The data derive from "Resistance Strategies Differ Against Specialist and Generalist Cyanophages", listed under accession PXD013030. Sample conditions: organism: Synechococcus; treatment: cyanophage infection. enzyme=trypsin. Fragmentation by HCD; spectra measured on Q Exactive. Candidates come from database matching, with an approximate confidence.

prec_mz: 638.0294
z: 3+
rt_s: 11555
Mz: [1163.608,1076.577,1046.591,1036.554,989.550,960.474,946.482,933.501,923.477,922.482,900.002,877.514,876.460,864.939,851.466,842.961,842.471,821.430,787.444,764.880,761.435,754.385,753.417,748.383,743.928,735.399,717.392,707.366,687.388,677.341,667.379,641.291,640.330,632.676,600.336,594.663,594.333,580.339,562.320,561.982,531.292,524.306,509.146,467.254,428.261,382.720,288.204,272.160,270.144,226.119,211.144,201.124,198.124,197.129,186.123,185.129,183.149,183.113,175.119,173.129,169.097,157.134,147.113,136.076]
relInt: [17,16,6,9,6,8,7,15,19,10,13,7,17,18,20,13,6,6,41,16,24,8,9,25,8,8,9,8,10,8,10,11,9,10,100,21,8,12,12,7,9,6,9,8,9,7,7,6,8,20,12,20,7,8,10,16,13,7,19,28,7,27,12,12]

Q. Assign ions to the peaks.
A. {"y1 +K": 147.113, "y6": 562.320, "y7 +D": 677.341, "y8 +A": 748.383, "y9 +K(cam)": 933.501, "y9^2": 467.254, "y10 +L": 1046.591, "y11^2 +L": 580.339, "y13^2 +VD": 687.388, "y14^2 +L": 743.928, "y15^2 +S": 787.444, "y16^2 +Q": 851.466, "y17^2 +P": 900.002, "y17^3": 600.336, "b2 +IP": 211.144, "b7": 753.417, "y16-H2O^2": 842.471, "y16-NH3^2": 842.961, "b7-H2O": 735.399, "a2": 183.149, "internal-PQSLVD": 640.330}

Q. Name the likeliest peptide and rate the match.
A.
  IPQSLVDLLK(cam)ADASGTVK (prob. 0.90)